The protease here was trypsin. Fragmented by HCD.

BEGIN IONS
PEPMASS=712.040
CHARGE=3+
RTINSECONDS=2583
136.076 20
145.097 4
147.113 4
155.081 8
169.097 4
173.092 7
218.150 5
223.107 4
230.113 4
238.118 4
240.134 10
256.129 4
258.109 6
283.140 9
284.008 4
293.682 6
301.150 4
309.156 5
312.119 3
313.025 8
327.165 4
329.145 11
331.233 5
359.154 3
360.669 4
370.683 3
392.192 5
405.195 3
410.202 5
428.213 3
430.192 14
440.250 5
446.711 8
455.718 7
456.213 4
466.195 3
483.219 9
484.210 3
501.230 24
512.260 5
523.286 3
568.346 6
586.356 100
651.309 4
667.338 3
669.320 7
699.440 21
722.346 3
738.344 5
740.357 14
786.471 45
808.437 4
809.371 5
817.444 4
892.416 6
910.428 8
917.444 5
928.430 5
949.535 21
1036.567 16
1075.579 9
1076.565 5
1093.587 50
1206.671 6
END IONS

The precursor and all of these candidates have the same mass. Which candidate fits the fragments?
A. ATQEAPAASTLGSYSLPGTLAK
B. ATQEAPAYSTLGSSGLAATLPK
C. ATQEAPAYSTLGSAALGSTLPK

Chosen: A (ATQEAPAASTLGSYSLPGTLAK). Series b and y, matched ions: 19 for A, 7 for B and 8 for C.

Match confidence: secure
Ion assignments: 136.08 = immonium Y, 145.10 = a2+, 147.11 = y1+, 155.08 = b2-H2O+, 169.10 = internal AP, 173.09 = b2+, 218.15 = y2+, 230.11 = internal TQ, 238.12 = internal PGT-H2O, 240.13 = internal APA, 256.13 = internal PGT, 258.11 = internal QE, 283.14 = b3-H2O+, 293.68 = y6++, 301.15 = b3+, 327.17 = internal PAAS, 329.15 = internal QEA, 331.23 = y3+, 359.15 = internal TQE, 428.21 = internal PAAST, 430.19 = b4+, 440.25 = internal PGTLA, 483.22 = b5-H2O+, 501.23 = b5+, 568.35 = y6-H2O+, 586.36 = y6+, 651.31 = b7-H2O+, 669.32 = b7+, 699.44 = y7+, 722.35 = b8-H2O+, 740.36 = b8+, 786.47 = y8+, 808.44 = y17-H2O++, 809.37 = b9-H2O+, 817.44 = y17++, 910.43 = b10-H2O+, 928.43 = b10+, 949.54 = y9+, 1036.57 = y10+, 1075.58 = y11-H2O+, 1076.57 = y11-NH3+, 1093.59 = y11+, 1206.67 = y12+